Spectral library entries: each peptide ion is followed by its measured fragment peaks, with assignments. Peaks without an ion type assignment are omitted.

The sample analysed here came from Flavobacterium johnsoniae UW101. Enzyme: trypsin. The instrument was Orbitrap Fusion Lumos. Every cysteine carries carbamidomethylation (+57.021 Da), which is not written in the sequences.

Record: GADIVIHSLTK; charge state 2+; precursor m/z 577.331
(110.070) 19 imm(H)
(129.065) 34 b2
(129.101) 36 y1-H2O
(130.085) 17 y1-NH3
(147.112) 25 y1
(185.164) 11 int IV-CO
(201.122) 45 int SL
(213.159) 8 int IV
(225.097) 16 int HS
(229.117) 16 int DI
(244.092) 100 b3
(248.159) 23 y2
(251.149) 11 int IH
(320.170) 11 int IHS-H2O
(328.185) 11 int DIV
(329.181) 40 a4
(338.181) 22 int IHS
(350.216) 17 int VIH
(357.175) 30 b4
(361.243) 9 y3
(428.248) 11 a5
(430.263) 9 y4-H2O
(437.248) 14 int VIHS
(439.226) 8 int HSLT
(448.274) 52 y4
(456.243) 13 b5
(567.321) 14 y5-H2O
(585.332) 64 y5
(680.404) 9 y6-H2O
(698.415) 73 y6
(779.470) 9 y7-H2O
(797.482) 79 y7
(910.565) 11 y8
(1025.591) 8 y9
Certainty: 99%